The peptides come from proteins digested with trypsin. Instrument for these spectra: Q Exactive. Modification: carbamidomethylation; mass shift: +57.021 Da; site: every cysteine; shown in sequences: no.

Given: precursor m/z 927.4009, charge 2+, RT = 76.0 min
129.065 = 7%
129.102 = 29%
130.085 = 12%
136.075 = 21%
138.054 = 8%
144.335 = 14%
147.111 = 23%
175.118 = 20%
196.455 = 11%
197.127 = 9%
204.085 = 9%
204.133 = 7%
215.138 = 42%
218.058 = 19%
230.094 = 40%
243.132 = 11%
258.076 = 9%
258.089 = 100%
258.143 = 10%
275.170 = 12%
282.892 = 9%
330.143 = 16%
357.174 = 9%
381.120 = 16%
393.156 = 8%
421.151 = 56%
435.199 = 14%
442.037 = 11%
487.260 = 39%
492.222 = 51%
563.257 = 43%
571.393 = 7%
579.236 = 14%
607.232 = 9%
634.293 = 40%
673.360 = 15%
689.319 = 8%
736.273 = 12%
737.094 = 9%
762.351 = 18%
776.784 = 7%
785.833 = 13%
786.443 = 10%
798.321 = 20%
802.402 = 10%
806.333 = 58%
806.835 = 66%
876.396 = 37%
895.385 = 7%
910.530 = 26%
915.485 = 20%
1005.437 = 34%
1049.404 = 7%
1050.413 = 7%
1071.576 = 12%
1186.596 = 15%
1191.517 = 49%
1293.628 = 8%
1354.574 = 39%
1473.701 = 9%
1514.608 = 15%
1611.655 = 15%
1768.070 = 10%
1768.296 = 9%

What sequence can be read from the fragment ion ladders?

The precursor, m/z 927.4009 with charge state 2+, has neutral mass 1852.787 Da.

y series, read from the C-terminus, beginning at water plus a proton (19.018):
y1 147.111: +128.093 = K
y2 275.170: +128.059 = Q
y3 435.199: +160.029 = C(+57.02)
y4 492.222: +57.023 = G
y5 563.257: +71.035 = A
y6 634.293: +71.036 = A
y7 762.351: +128.058 = Q
y8 876.396: +114.045 = N
y9 1005.437: +129.041 = E
y10 1191.517: +186.080 = W
y11 1354.574: +163.057 = Y
y12 1514.608: +160.034 = C(+57.02)
y13 1611.655: +97.047 = P
What is left from the last y ion to MH+: 242.14 = a gap that may be E + L/I, or K + N (this step gives no order)

Putting the steps together: [gap 242.14]PCYWENQAAGCQK. This is not a full sequence.

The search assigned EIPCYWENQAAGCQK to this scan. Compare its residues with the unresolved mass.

The gap of 242.14 is EI, calculated 242.127.
Its calculated mass is 1852.787 Da, and the precursor gives 1852.787.

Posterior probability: 99%
Labelled peaks:
- int AG, 129.065
- y1-H2O, 129.102
- y1-NH3, 130.085
- Imm-Y, 136.075
- y1, 147.111
- a2, 215.138
- int GC, 218.058
- int PC-CO, 230.094
- b2, 243.132
- int PC, 258.089
- y2-NH3, 258.143
- y2, 275.170
- int PCY, 421.151
- y3, 435.199
- y4, 492.222
- y5, 563.257
- int PCYW, 607.232
- y6, 634.293
- int PCYWE, 736.273
- y7, 762.351
- y13++, 806.333
- y13++ 13C, 806.835
- y8, 876.396
- y9, 1005.437
- y10, 1191.517
- y11, 1354.574
- y12, 1514.608
- y13, 1611.655